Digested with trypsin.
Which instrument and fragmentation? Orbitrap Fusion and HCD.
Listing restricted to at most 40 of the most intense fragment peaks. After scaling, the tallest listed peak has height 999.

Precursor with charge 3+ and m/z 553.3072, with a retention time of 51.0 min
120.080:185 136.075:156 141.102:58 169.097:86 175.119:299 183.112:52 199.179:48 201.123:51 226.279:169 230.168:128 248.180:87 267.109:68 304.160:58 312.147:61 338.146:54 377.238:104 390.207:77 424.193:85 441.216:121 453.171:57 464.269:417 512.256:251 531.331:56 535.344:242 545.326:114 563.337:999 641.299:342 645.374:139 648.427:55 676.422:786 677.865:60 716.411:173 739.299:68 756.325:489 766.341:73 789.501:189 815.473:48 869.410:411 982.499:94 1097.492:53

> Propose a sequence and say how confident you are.
1. [TMT6plex]-FSVIILDEAHER	99%

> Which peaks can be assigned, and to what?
{"120.080": "imm F", "175.119": "y1+", "230.168": "cleaved tag", "267.109": "HE internal", "304.160": "y2+", "312.147": "y5-H2O++", "338.146": "EAH internal", "377.238": "b1+", "424.193": "y3-NH3+", "441.216": "y3+", "453.171": "DEAH internal", "464.269": "b2+", "512.256": "y4+", "535.344": "a3+", "545.326": "b3-H2O+", "563.337": "b3+", "641.299": "y5+", "648.427": "a4+", "676.422": "b4+", "739.299": "y6-NH3+", "756.325": "y6+", "789.501": "b5+", "869.410": "y7+", "982.499": "y8+"}

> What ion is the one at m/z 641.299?
Identity of m/z 641.299: y5+ - the last 5 residues (EAHER), charge 1+.

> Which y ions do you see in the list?
y1, y2, y3, y4, y5, y6, y7 and y8.